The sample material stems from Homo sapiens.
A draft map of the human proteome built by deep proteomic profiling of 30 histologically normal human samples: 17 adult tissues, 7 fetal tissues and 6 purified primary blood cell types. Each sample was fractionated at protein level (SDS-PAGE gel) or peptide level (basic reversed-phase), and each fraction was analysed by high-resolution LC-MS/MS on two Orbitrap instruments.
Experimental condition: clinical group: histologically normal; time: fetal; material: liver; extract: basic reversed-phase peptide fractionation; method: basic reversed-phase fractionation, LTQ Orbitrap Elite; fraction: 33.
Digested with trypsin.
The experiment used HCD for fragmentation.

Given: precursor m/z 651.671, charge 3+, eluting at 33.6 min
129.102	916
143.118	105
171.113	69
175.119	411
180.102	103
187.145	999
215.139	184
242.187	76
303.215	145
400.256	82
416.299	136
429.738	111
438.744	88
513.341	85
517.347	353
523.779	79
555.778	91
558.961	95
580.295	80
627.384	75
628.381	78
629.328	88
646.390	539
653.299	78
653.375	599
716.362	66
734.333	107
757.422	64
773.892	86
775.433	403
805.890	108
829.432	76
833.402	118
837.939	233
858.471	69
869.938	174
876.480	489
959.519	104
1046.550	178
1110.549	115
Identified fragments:
175.119 → y1
303.215 → y2
416.299 → y3
517.347 → y4
646.390 → y5
775.433 → y6
876.480 → y7
438.744 → y7^2
1110.549 → y9
555.778 → y9^2
805.890 → y14^2
869.938 → y15^2
580.295 → y15^3
215.139 → b2
400.256 → b4
513.341 → b5
627.384 → b6
628.381 → y5-H2O
757.422 → y6-H2O
858.471 → y7-H2O
429.738 → y7-H2O^2
959.519 → y8-CH4SO
1046.550 → y9-CH4SO
523.779 → y9-CH4SO^2
773.892 → y14-CH4SO^2
837.939 → y15-CH4SO^2
187.145 → a2
143.118 → GL-CO internal
171.113 → GL internal
242.187 → LK internal
Peptide candidates:
  TLKGLNSESM(+15.99)TEETLKR | near certain, 99%
Calculated monoisotopic mass: 1951.9885 Da | Explained intensity: 72% | Backbone bonds with an ion: 13 of 16 | Taxon: Homo sapiens | Measured neutral mass: 1951.991 Da | Stretches of unproven order: T1-L2, S7-E8, S9-M10